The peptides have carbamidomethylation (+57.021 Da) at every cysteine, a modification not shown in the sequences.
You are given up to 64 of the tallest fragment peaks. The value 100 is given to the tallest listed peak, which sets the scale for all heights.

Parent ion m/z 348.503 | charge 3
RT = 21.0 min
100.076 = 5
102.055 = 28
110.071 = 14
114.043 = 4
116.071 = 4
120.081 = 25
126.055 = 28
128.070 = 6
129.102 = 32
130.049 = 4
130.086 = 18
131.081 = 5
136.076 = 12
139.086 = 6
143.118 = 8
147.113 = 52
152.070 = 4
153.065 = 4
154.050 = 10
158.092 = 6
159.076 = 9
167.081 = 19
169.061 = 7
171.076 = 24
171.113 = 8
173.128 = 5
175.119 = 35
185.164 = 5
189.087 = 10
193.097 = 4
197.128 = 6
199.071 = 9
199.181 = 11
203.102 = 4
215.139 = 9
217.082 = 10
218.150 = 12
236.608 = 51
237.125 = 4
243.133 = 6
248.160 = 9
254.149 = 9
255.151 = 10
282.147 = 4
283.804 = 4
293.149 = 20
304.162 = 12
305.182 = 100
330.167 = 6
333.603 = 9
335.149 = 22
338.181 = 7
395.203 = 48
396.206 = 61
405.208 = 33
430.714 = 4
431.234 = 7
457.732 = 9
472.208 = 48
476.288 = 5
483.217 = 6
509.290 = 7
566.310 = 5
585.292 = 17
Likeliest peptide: ESELIHCR
Estimated probability: 0.99
Theoretical neutral mass: 1042.4866 Da; Share of listed intensity explained: 32%; Cleavages seen: 6 of 7; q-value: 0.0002; From protein: Chlorophyll a-b binding protein, chloroplastic (AXG93_1502s1100, A0A176WCV3); Organism: Marchantia polymorpha; Precursor neutral mass: 1042.487 Da
Peak labels: 102.055 a1, 110.071 imm(H), 158.092 y1-NH3, 175.119 y1, 189.087 a2, 199.071 b2-H2O, 217.082 b2, 236.608 y3 2+, 293.149 y4 2+, 330.167 int(SEL), 335.149 y2, 405.208 y6-H2O 2+, 457.732 y7 2+, 472.208 y3, 585.292 y4

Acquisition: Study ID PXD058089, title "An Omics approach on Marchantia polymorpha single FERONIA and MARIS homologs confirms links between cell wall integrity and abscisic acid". Source species: Marchantia polymorpha. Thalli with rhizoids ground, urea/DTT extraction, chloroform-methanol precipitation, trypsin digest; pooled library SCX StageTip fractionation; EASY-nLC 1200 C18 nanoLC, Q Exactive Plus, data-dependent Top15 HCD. The peptides come from proteins digested with trypsin. Tandem mass spectra were obtained on Q Exactive Plus by means of HCD fragmentation.